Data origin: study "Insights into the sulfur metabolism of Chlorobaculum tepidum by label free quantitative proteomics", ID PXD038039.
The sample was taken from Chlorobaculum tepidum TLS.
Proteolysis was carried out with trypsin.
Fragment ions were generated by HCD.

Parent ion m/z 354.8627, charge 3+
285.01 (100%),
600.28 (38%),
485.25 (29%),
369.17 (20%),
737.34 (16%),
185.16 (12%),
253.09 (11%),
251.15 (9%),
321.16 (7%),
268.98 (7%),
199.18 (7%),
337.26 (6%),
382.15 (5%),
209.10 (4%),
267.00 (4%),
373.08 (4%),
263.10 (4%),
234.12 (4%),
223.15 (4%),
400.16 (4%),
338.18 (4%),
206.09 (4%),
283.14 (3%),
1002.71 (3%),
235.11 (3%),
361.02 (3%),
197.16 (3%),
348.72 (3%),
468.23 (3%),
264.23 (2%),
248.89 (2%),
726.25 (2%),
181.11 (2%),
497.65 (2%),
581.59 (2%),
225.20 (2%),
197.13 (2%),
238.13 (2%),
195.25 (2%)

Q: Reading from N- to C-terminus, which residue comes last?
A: Arginine [R].

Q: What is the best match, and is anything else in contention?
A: VIIHDFYR
Match confidence: near certain, 99%

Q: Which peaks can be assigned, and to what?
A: 338.18 y2, 485.25 y3, 600.28 y4, 737.34 y5, 369.17 y5^2+, 321.16 y2-17, 468.23 y3-17, 185.16 a2, 400.16 int HDF

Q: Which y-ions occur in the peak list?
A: y2, y3, y4 and y5.